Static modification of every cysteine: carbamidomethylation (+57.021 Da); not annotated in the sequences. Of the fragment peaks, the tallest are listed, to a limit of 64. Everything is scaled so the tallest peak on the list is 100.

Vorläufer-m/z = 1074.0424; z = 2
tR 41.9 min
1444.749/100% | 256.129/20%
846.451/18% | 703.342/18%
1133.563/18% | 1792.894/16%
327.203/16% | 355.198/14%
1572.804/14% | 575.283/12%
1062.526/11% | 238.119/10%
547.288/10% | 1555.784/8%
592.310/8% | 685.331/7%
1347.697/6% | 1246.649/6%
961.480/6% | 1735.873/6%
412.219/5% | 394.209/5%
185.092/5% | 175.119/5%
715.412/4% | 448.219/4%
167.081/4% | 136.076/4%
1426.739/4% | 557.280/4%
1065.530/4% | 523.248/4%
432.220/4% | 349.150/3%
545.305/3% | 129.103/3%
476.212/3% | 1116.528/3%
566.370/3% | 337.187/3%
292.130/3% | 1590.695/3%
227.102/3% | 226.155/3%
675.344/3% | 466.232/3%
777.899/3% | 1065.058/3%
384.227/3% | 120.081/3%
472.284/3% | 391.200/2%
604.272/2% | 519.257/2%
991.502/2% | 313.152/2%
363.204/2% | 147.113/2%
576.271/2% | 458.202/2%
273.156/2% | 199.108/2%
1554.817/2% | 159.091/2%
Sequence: PSAVGYQPTLATDMGLLQER, 99%
Modifications: none | Monoisotopic mass: 2146.0729 Da | Precursor mass error: -1.2 ppm | Measured neutral mass: 2146.070 Da | Peptide ends: one end was not made by the enzyme | Stretches of unproven order: P1-S2, G15-L16, Q18-E19
Ions assigned:
1444.749/100% y13 | 256.129/20% b3
846.451/18% y7 | 703.342/18% b7
1133.563/18% y10 | 1792.894/16% y16
327.203/16% a4 | 355.198/14% b4
1572.804/14% y14 | 575.283/12% b6
1062.526/11% y9 | 238.119/10% b3-H2O
547.288/10% a6 | 1555.784/8% y14-NH3
592.310/8% unknown | 685.331/7% b7-H2O
1347.697/6% y12 | 1246.649/6% y11
961.480/6% y8 | 1735.873/6% y15
412.219/5% b5 | 394.209/5% b5-H2O
185.092/5% b2 | 175.119/5% y1
715.412/4% y6 | 448.219/4% int. VGYQ
167.081/4% b2-H2O | 136.076/4% imm Y
1426.739/4% y13-H2O | 557.280/4% unknown
1065.530/4% parent-NH3²⁺ | 523.248/4% unknown
432.220/4% y3 | 349.150/3% int. GYQ
545.305/3% y4 | 129.103/3% unknown
476.212/3% unknown | 1116.528/3% y10-NH3
566.370/3% unknown | 337.187/3% b4-H2O
292.130/3% int. YQ | 1590.695/3% unknown
227.102/3% unknown | 226.155/3% unknown
675.344/3% a7 | 466.232/3% unknown
777.899/3% y14-H2O²⁺ | 1065.058/3% unknown
384.227/3% a5 | 120.081/3% unknown
472.284/3% unknown | 391.200/2% int. AVGY
604.272/2% unknown | 519.257/2% unknown
991.502/2% unknown | 313.152/2% unknown
363.204/2% unknown | 147.113/2% unknown
576.271/2% unknown | 458.202/2% unknown
273.156/2% unknown | 199.108/2% int. PT
1554.817/2% unknown | 159.091/2% unknown

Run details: The sample comes from Saccharomyces cerevisiae. Sample conditions: material: affinity-purified protein complexes from cell lysate; medium: YPD rich medium; time: grown to OD600 1.0; extract: anti-FLAG or IgG bead affinity purification, on-bead trypsin digest. The digest was prepared with trypsin. For these measurements the instrument was Q Exactive HF and fragmentation was done by HCD.